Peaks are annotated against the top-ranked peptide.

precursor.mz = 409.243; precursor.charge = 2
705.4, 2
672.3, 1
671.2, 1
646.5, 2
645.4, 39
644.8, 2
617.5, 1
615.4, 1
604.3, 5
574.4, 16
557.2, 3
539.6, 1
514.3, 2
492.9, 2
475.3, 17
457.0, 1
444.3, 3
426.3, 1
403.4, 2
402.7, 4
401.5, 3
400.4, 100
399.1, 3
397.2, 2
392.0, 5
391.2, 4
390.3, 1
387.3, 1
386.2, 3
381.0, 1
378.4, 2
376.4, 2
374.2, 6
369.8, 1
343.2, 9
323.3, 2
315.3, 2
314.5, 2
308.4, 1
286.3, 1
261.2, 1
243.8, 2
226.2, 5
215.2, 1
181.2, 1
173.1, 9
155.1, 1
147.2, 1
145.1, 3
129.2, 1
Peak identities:
374.2  y3
475.3  y4
574.4  y5
645.4  y6
173.1  b2
343.2  b4
444.3  b5
226.2  b3-H2O
145.1  a2
400.4  parent-H2O²⁺
646.5  y6+i
Proposed sequence: ATAVTINK
Confidence: almost certain, 99%
Modified residues: none
Observed mass: 816.471 Da
Residues the ladder does not order: A1-T2, I6-K8

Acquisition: The study covers Bathymodiolus thermophilus and Bathymodiolus azoricus. Conditions of this sample: material: gill tissue. Protein cleavage by trypsin. Fragment masses are of low resolution, good to about 0.5 m/z.